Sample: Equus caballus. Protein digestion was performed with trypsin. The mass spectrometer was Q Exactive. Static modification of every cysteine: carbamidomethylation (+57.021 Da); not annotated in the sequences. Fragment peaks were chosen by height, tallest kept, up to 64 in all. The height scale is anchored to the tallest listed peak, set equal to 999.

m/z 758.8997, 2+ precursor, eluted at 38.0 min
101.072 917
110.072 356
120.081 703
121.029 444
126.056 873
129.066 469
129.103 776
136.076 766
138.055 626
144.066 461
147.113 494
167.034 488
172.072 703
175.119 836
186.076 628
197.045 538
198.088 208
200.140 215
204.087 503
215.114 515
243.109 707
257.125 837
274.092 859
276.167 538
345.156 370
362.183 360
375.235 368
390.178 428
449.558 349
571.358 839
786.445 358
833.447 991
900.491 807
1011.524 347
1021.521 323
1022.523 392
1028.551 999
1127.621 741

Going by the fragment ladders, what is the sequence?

The 2+ precursor ion, m/z 758.8997, has neutral mass 1515.785 Da.

y series, C-terminal end first, starting from the mass of water plus a proton (19.018):
y1 175.119: +156.101 = R
y3 375.235: +200.116 = possibly L/I + S, or T + V (order not shown)
y5 571.358: +196.123 = possibly P + V (order not shown)
y7 786.445: +215.087 = possibly N + T, or Q + S (order not shown)
y8 900.491: +114.046 = N
y9 1028.551: +128.060 = Q
y10 1127.621: +99.070 = V
Subtract the last y ion from the whole peptide (MH+): 389.17 = a gap that this step does not resolve

b series, N-terminal end first, starting from the mass of a proton (1.007):
b? 172.072: +171.065 = possibly G + N (order not shown)
b? 243.109: +71.037 = A
b? 390.178: +147.069 = F

These steps get as far as [171.065]AFVQN[215.087][196.123][200.116]R, leaving the gaps open.

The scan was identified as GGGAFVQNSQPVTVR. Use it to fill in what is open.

- GGG: calculated 171.064, observed 171.065
- SQ: calculated 215.091, observed 215.087
- PV: calculated 196.121, observed 196.123
- TV: calculated 200.116, observed 200.116
Whole peptide: calculated 1515.779 Da, measured 1515.785.

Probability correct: 0.99
What each peak is: {"101.072": "imm(Q)", "120.081": "imm(F)", "172.072": "b(3)", "175.119": "y(1)", "215.114": "a(4)", "243.109": "b(4)", "362.183": "a(5)", "375.235": "y(3)", "390.178": "b(5)", "571.358": "y(5)", "786.445": "y(7)", "900.491": "y(8)", "1011.524": "y(9)-NH3", "1028.551": "y(9)", "1127.621": "y(10)"}